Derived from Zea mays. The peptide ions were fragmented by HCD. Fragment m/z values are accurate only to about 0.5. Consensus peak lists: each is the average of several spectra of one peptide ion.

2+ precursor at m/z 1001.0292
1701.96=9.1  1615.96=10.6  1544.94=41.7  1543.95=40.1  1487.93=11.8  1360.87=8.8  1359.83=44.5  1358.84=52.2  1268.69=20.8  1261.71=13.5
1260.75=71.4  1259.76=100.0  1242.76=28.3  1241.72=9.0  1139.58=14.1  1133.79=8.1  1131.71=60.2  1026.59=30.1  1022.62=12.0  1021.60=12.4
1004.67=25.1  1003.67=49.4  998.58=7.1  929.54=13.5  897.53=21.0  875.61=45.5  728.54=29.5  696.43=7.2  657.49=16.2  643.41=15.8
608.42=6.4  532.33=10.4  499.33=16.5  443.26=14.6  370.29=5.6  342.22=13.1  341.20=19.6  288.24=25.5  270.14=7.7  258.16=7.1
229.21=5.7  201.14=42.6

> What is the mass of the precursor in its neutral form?
2000.044 Da, obtained as 2 × (m/z − 1.00728).

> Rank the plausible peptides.
AEVSAGQVQQQFQQLAIR (confidence 99%)

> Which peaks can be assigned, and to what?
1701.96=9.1[y15]  1615.96=10.6[?]  1544.94=41.7[y13+i]  1543.95=40.1[y13]  1487.93=11.8[?]  1360.87=8.8[?]  1359.83=44.5[y11+i]  1358.84=52.2[y11]  1268.69=20.8[?]  1261.71=13.5[?]
1260.75=71.4[y10+i]  1259.76=100.0[y10]  1242.76=28.3[y10-17]  1241.72=9.0[y10-18]  1139.58=14.1[?]  1133.79=8.1[?]  1131.71=60.2[y9]  1026.59=30.1[?]  1022.62=12.0[?]  1021.60=12.4[?]
1004.67=25.1[y8+i]  1003.67=49.4[y8]  998.58=7.1[b10]  929.54=13.5[?]  897.53=21.0[?]  875.61=45.5[y7]  728.54=29.5[y6]  696.43=7.2[?]  657.49=16.2[?]  643.41=15.8[b7]
608.42=6.4[?]  532.33=10.4[?]  499.33=16.5[?]  443.26=14.6[?]  370.29=5.6[b4-17]  342.22=13.1[?]  341.20=19.6[?]  288.24=25.5[y2]  270.14=7.7[y2-18]  258.16=7.1[?]
229.21=5.7[?]  201.14=42.6[b2]

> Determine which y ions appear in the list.
y2, y6, y7, y8, y9, y10, y11, y13 and y15.

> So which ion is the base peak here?
The peak at m/z 1259.76 is y10: the last 10 residues (QQQFQQLAIR), charge 1+.

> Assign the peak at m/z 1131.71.
The ion y9 gives the peak at m/z 1131.71; it corresponds to the last 9 residues (QQFQQLAIR), charge 1+.

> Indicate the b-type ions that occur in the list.
b2, b7 and b10.